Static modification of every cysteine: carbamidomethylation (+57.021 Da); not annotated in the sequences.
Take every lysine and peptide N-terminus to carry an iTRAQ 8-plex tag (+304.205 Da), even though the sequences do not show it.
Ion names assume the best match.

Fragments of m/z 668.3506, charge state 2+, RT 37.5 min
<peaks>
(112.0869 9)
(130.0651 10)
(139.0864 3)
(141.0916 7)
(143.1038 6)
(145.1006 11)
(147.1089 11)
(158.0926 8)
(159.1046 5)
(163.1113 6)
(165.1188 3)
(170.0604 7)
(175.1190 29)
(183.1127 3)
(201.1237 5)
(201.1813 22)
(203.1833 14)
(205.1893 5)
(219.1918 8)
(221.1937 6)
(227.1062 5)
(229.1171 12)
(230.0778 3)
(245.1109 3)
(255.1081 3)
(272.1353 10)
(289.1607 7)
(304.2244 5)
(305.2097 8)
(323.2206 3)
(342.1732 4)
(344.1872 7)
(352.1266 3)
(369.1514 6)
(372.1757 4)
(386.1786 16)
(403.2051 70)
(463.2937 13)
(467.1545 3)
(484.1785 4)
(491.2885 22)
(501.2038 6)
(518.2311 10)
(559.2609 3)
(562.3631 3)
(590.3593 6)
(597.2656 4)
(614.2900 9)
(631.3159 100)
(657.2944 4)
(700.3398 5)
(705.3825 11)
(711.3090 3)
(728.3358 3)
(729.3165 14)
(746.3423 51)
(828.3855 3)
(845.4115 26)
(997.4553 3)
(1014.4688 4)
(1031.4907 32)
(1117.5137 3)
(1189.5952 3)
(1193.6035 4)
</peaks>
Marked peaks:
175.12,y1+
289.16,y2+
403.21,y3+
518.23,y4+
631.32,y5+
746.34,y6+
845.41,y7+
491.29,b1+
590.36,b2+
705.38,b3+
158.09,y1-NH3+
272.14,y2-NH3+
386.18,y3-NH3+
501.20,y4-NH3+
614.29,y5-NH3+
728.34,y6-H2O+
729.32,y6-NH3+
828.39,y7-NH3+
463.29,a1+
562.36,a2+
201.12,N[Deamidated]L-CO internal
229.12,N[Deamidated]L internal
230.08,DN internal
112.09,immonium R-NH3
305.21,intact tag
Call: WVN[Deamidated]LDNNR
Confidence in the match: high, 99%
Competing matches: none close
Modified residues: deamidation on N3; Theoretical neutral mass: 1334.6886 Da; Precursor mass error: -1.4 ppm; Intensity explained: 65%; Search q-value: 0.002; Protein match: Proline and arginine rich end leucine rich repeat protein (PRELP, A0A8C2R371)

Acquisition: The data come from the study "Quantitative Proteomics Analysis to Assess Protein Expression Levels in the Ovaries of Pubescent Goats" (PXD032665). Sample organism: Capra hircus. Sample conditions: strain: Anhui white goat; material: ovary; itraq mix: prepubertal and pubertal ovaries. Digest: trypsin. Which instrument? Q Exactive HF.